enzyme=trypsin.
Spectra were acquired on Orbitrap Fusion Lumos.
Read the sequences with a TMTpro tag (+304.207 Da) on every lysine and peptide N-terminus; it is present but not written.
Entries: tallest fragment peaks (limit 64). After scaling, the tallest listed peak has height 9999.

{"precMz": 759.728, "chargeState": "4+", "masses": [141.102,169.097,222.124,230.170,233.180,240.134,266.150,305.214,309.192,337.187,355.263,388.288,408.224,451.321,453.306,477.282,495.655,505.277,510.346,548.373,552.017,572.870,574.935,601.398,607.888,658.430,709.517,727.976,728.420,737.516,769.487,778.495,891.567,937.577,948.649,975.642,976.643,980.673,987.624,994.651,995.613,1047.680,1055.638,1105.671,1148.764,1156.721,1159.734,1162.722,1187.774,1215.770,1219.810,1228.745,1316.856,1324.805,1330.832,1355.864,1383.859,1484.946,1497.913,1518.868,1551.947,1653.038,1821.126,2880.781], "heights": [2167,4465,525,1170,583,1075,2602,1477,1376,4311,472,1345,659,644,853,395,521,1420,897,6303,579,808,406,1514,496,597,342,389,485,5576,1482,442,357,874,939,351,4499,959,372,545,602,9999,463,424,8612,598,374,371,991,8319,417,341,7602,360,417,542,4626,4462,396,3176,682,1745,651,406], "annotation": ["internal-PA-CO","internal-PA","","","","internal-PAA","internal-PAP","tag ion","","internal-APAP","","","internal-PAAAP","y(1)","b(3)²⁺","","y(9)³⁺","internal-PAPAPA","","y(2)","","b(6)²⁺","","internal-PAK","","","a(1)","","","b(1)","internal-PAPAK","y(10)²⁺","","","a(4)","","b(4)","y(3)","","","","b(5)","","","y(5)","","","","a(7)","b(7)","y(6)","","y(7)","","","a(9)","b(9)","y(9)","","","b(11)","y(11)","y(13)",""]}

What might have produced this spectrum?
KPAAAPAPAPAPAPAPAKPK 0.99